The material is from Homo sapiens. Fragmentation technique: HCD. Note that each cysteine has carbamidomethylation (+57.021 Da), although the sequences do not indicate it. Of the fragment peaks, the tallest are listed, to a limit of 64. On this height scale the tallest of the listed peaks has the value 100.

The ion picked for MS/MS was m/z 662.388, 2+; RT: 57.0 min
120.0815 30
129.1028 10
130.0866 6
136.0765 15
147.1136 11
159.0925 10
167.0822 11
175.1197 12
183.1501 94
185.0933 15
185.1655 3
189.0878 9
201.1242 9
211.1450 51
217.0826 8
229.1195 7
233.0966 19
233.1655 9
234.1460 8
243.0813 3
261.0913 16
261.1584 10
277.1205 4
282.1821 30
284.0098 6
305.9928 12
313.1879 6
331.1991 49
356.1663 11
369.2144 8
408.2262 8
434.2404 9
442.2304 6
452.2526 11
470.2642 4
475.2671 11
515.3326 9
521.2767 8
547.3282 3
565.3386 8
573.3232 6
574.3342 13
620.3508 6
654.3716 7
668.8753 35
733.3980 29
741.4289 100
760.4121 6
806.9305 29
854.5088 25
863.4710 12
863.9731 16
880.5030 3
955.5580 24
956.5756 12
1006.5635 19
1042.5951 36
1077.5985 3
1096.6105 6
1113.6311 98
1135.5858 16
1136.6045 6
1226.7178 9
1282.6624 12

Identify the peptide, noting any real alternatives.
PIASTLPELVQR
Posterior probability: 99%

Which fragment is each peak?
175.12 is y1, 183.15 is a2, 189.09 is internal-ST, 211.15 is b2, 282.18 is b3, 369.21 is b4, 452.25 is b5-H2O, 470.26 is b5, 515.33 is y4, 565.34 is b6-H2O, 741.43 is y6, 854.51 is y7, 955.56 is y8, 1042.60 is y9, 1096.61 is y10-NH3, 1113.63 is y10, 1226.72 is y11

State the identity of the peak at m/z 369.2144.
m/z 369.2144 = b4; the first 4 residues (PIAS), charge 1+.

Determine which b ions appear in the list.
b2, b3, b4 and b5.

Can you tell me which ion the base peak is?
What appears at m/z 741.4289 is y6, namely the last 6 residues (PELVQR), charge 1+.